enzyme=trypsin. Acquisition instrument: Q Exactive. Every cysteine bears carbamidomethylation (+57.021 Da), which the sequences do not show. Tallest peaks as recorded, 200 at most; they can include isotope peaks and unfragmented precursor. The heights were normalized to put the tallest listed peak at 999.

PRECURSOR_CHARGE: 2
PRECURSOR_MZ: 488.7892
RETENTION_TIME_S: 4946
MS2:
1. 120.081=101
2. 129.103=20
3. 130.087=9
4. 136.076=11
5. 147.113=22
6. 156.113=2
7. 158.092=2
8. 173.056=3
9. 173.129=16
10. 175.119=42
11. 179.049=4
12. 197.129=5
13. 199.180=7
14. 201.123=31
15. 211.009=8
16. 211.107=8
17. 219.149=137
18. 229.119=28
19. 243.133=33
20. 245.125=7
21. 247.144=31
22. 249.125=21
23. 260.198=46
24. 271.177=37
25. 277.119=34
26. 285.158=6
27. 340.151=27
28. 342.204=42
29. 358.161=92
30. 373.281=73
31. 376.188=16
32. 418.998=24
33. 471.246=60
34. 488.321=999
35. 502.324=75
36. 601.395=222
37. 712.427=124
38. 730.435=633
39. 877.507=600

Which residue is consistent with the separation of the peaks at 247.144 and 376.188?
Gap of 129.044 observed, consistent with residue mass 129.043 for glutamate (E).

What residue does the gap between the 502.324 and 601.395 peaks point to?
Subtraction gives 99.071, which matches the residue mass of valine (V) (99.068).

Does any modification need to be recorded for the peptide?
No.

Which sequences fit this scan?
VFEVELLK
Estimated confidence: confident, 99%

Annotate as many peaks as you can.
730.435 y6, 877.507 y7, 601.395 y5, 219.149 a2, 712.427 y6-H2O, 120.081 imm. F, 358.161 int EVE, 502.324 y4, 373.281 y3, 471.246 int EVEL, 260.198 y2, 342.204 int VEL, 277.119 int FE, 243.133 int EL, 201.123 int EV-CO, 247.144 b2, 229.119 int EV, 340.151 int EVE-H2O, 147.113 y1, 249.125 int FE-CO, 129.103 y1-H2O, 376.188 b3, 130.087 y1-NH3, 211.107 int EV-H2O